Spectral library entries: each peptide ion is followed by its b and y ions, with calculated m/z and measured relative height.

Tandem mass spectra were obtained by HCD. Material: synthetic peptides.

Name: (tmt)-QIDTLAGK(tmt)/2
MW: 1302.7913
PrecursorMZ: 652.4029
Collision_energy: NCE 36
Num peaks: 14
358.229 789 b1+
376.276 659 y1+
433.297 569 y2+
471.313 290 b2+
504.334 579 y3+
586.340 999 b3+
617.418 280 y4+
687.387 350 b4+
718.466 869 y5+
800.472 370 b5+
833.493 460 y6+
871.509 270 b6+
928.530 130 b7+
946.577 470 y7+

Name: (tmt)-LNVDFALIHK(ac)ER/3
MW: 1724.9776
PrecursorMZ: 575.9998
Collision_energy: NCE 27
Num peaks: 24
175.119 140 y1+
304.162 80 y2+
306.167 509 y4++
343.254 20 b1+
362.709 270 y5++
419.251 190 y6++
454.769 90 y7++
457.297 90 b2+
474.267 370 y3+
528.303 230 y8++
556.366 90 b3+
611.326 999 y4+
626.866 60 b9++
671.393 669 b4+
711.919 40 b10++
724.410 509 y5+
776.440 70 b11++
818.461 260 b5+
837.494 200 y6+
889.498 569 b6+
908.531 90 y7+
1002.582 310 b7+
1055.600 30 y8+
1115.666 90 b8+

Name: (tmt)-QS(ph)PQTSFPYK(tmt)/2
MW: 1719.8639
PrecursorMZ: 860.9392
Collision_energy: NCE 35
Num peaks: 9
358.229 460 b1+
376.276 519 y1+
525.227 70 b2+
539.339 80 y2+
636.392 999 y3+
783.460 160 y4+
870.492 130 y5+
971.540 90 y6+
1196.651 140 y8+

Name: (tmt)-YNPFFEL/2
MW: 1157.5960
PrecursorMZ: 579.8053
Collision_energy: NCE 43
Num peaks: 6
132.102 80 y1+
393.234 140 b1+
507.276 999 b2+
604.329 100 b3+
751.398 130 b4+
898.466 10 b5+

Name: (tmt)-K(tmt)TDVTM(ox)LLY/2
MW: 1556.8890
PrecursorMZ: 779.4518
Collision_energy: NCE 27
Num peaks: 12
295.165 40 y2+
451.789 30 b4++
502.313 60 b5++
575.831 380 b6++
587.428 20 b1+
632.373 939 b7++
688.915 999 b8++
803.503 50 b3+
902.571 40 b4+
1003.619 40 b5+
1150.654 30 b6+
1263.738 30 b7+